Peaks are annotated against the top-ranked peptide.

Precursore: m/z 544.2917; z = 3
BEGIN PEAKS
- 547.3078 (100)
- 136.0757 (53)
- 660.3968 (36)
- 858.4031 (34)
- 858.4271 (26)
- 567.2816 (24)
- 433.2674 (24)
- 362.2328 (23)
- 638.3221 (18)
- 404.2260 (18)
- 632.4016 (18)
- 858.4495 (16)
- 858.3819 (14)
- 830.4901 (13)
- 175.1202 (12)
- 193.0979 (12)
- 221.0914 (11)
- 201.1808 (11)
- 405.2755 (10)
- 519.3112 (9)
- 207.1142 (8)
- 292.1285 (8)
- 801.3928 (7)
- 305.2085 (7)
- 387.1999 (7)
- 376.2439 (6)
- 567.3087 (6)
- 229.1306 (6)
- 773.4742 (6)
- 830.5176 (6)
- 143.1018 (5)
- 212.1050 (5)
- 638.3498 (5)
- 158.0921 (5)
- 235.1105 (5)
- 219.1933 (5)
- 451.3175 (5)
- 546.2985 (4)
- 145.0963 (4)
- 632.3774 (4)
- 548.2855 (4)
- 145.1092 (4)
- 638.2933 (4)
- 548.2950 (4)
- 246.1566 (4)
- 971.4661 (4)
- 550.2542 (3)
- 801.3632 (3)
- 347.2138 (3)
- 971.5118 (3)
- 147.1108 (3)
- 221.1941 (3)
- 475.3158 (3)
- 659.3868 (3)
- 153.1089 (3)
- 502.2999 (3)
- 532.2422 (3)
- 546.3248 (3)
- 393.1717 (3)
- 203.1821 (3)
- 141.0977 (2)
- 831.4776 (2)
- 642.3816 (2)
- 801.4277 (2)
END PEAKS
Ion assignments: y1 = 175.1202; y2 = 246.1566; y3 = 347.2138; y4 = 404.2260; y5 = 567.2816; y6 = 638.3221; y7 = 801.3928; y8 = 858.4031; y9 = 971.5118; b1 = 362.2328; b2 = 433.2674; b3 = 547.3078; b4 = 660.3968; b5 = 773.4742; b6 = 830.4901; y1-NH3 = 158.0921; y2-NH3 = 229.1306; y4-NH3 = 387.1999; y5-NH3 = 550.2542; b4-H2O = 642.3816; a2 = 405.2755; a3 = 519.3112; a4 = 632.4016; int GY-CO = 193.0979; int YA-CO = 207.1142; int GY = 221.0914; int YA = 235.1105; int GYA = 292.1285; int AYGT = 393.1717; imm(Y) = 136.0757; intact tag = 305.2085
Matches:
#1 [+304.2054]-GANLLGYAYGTAR 99%
Theoretical neutral mass: 1629.8782 Da
Precursor error: -15.2 ppm
Explained intensity: 74%
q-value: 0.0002
Measured neutral mass: 1629.853 Da
Stretches of unproven order: none

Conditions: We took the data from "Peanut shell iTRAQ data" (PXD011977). Origin (species): Arachis hypogaea. Peptides were generated by digestion with trypsin. Which instrument? TripleTOF 5600.